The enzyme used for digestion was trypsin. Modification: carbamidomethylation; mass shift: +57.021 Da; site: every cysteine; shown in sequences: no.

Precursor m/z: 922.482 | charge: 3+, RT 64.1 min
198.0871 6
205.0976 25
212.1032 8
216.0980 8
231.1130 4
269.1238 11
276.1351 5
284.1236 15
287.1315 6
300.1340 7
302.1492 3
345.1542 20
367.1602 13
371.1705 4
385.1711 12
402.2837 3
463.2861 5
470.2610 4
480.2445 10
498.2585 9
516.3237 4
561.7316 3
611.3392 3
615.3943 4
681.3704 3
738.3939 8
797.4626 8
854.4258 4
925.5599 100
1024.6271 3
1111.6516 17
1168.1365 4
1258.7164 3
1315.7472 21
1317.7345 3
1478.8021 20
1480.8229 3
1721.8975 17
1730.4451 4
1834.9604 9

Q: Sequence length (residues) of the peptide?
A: A total of 26 residues.

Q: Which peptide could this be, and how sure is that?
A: FGASAPGETIINEYGFSVPNVVNRVK - 99%

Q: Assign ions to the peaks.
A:
198.0871 internal GAS-H2O
205.0976 b2
212.1032 internal PN
216.0980 internal GAS
276.1351 b3
284.1236 internal PGE
345.1542 b4-H2O
385.1711 internal PGET
402.2837 y3
463.2861 y8++
470.2610 internal IINE
498.2585 internal PGETI
516.3237 y4
611.3392 internal PGETII
615.3943 y5
925.5599 y8
1024.6271 y9
1111.6516 y10
1258.7164 y11
1315.7472 y12
1478.8021 y13
1721.8975 y15
1834.9604 y16